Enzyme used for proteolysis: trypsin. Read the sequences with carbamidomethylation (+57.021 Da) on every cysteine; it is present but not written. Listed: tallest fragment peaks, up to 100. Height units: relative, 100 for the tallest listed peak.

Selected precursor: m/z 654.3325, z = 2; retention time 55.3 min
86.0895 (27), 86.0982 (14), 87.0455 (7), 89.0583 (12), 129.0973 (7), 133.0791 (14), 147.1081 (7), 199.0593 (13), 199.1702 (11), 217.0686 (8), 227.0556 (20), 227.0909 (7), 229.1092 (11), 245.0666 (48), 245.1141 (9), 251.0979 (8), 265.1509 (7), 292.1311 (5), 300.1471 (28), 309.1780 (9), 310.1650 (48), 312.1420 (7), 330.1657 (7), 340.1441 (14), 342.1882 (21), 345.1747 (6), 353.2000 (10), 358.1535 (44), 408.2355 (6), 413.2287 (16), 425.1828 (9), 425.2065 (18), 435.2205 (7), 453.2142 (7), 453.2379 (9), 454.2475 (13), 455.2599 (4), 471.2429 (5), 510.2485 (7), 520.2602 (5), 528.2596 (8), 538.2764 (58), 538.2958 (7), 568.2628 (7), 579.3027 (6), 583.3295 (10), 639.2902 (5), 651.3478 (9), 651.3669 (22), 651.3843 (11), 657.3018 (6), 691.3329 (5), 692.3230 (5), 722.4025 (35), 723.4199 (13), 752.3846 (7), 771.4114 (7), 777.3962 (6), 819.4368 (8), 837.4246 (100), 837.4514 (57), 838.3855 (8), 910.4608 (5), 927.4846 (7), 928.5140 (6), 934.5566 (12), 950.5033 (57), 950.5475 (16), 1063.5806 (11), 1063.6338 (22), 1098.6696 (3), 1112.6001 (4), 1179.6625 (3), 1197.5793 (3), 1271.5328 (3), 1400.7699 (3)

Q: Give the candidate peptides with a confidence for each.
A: EDLLDALLDYK (very strong)

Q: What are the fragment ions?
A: L/I immonium at 86.0982, a3+ at 330.1657, b3-H2O+ at 340.1441, y6-NH3++ at 353.2000, b3+ at 358.1535, y3+ at 425.2065, b4-H2O+ at 453.2379, b4+ at 471.2429, y4+ at 538.2958, b5-H2O+ at 568.2628, b6-H2O+ at 639.2902, y5+ at 651.3669, b6+ at 657.3018, y6+ at 722.4025, b7-H2O+ at 752.3846, y7-H2O+ at 819.4368, y7+ at 837.4246, y8+ at 950.5033, y9+ at 1063.5806

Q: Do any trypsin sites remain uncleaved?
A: No missed sites.

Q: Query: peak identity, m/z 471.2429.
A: m/z: 471.2429 | Ion: b4+ | Description: the first 4 residues (EDLL), charge 1+

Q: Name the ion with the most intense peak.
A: That peak, m/z 837.4246, is y7+: the last 7 residues (DALLDYK), charge 1+.

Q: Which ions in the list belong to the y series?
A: y3, y4, y5, y6, y7, y8 and y9.